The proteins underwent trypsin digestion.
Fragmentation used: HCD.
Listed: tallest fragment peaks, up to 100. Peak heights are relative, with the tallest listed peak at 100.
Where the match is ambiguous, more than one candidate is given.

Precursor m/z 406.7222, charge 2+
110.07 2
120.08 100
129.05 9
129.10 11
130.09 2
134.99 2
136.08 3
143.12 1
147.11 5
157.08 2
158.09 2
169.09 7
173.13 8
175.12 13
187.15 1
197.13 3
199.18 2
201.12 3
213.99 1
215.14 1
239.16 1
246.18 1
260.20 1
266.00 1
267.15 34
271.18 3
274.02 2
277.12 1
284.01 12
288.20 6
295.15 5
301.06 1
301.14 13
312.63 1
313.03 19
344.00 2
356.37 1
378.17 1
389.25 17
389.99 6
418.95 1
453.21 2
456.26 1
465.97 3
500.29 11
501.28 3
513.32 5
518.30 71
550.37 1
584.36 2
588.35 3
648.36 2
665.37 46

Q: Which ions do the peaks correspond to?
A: 175.12 (y_1 +R) | 288.20 (y_2 +L) | 389.25 (y_3 +T) | 518.30 (y_4 +E) | 665.37 (y_5 +F) | 295.15 (b_2 +FF) | 158.09 (y_1-NH3) | 271.18 (y_2-NH3) | 500.29 (y_4-H2O) | 501.28 (y_4-NH3) | 267.15 (a_2) | 187.15 (int TL-CO) | 197.13 (int TL-H2O) | 215.14 (int TL) | 378.17 (int FET) | 120.08 (immonium F)

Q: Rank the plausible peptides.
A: FFETLR (prob. 99%)

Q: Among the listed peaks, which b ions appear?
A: b2.